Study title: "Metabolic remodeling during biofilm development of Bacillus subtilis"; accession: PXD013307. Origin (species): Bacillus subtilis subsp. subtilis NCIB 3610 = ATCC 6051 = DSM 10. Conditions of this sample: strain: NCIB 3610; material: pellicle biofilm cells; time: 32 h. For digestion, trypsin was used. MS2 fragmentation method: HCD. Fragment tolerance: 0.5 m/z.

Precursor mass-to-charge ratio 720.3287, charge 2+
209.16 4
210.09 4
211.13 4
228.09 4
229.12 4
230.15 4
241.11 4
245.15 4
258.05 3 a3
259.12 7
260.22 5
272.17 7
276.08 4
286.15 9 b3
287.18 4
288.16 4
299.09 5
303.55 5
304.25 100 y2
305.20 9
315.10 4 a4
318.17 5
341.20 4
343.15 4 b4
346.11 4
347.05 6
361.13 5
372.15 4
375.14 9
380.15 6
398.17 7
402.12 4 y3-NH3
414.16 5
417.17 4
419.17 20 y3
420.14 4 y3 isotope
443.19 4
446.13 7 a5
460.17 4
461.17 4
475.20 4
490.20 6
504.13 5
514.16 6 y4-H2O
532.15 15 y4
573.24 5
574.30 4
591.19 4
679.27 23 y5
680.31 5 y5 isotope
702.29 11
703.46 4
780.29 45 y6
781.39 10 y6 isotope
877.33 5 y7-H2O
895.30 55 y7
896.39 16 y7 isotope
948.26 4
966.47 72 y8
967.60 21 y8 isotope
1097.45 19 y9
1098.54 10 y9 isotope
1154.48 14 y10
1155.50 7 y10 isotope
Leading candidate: GLN(deam)GMADTFIDER
P(correct): 95%
Molecular formula: C60H94N16O23S
Theoretical neutral mass: 1438.6398 Da
Precursor mass error: +2.1 ppm
Matched intensity: 71%
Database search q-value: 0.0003
Taxon: Bacillus subtilis
Precursor neutral mass: 1438.643 Da